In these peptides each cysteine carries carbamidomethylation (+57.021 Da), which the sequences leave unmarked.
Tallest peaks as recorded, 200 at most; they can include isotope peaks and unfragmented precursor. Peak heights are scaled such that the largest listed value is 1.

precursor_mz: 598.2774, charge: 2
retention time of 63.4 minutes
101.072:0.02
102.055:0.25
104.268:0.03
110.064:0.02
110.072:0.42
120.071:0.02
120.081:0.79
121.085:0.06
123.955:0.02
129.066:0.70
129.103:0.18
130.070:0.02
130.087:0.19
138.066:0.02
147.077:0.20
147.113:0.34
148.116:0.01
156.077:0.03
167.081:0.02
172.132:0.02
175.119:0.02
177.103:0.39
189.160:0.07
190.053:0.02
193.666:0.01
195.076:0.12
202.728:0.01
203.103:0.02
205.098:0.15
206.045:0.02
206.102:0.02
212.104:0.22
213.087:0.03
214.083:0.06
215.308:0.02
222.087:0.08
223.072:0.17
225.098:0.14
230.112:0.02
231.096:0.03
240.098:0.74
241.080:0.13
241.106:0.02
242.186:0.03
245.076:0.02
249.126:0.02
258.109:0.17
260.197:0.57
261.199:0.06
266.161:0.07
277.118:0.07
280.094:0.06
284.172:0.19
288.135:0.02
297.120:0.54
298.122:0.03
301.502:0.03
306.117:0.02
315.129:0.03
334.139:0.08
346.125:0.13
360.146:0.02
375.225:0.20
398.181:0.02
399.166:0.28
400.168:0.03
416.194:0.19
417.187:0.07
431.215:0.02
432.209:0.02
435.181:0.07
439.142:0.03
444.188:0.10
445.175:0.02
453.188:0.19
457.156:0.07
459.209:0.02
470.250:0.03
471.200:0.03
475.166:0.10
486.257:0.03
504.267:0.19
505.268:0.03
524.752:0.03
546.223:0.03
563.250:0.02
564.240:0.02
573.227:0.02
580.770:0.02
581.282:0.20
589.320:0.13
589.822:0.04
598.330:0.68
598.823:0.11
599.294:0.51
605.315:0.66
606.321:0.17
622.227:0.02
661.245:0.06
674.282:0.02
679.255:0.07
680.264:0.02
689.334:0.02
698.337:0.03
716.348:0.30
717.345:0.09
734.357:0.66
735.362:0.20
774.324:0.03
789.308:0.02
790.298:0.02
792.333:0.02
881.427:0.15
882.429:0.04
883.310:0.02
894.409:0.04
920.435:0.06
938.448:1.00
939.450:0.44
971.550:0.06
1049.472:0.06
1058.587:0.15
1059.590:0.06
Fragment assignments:
101.072  imm. Q
102.055  a(1)
120.081  imm. F
121.085  imm. F iso1
129.103  y(1)-H2O
130.087  y(1)-NH3
147.113  y(1)
148.116  y(1) iso1
177.103  int GF-CO
203.103  int ET-CO
205.098  int GF
206.102  int GF iso1
213.087  int ET-H2O
230.112  a(2)
231.096  int ET
240.098  b(2)-H2O
241.080  b(2)-NH3
242.186  y(2)-H2O
245.076  int ED
249.126  int FE-CO
258.109  b(2)
260.197  y(2)
261.199  y(2) iso1
277.118  int FE
297.120  b(3)-H2O
298.122  b(3)-H2O iso1
315.129  b(3)
334.139  int GFE
346.125  int TED
375.225  y(3)
432.209  y(7)-H2O^2
444.188  b(4)-H2O
445.175  b(4)-NH3
459.209  int TEDI
475.166  int ETED
486.257  y(4)-H2O
504.267  y(4)
505.268  y(4) iso1
524.752  y(9)-H2O^2
573.227  b(5)-H2O
605.315  y(5)
606.321  y(5) iso1
674.282  b(6)-H2O
716.348  y(6)-H2O
734.357  y(6)
735.362  y(6) iso1
881.427  y(7)
882.429  y(7) iso1
920.435  y(8)-H2O
938.448  y(8)
939.450  y(8) iso1
1049.472  y(9)-NH3
Sequence: EQGFETEDIK [99%]
Chemical formula: C51H78N12O21; Error: -0.2 ppm; Residues whose order the peaks leave open: E1-Q2

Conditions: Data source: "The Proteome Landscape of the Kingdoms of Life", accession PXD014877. Sample details: organism: Gallus gallus; fraction: high-pH fraction 7. Proteins were digested with trypsin. Acquired on Q Exactive with HCD.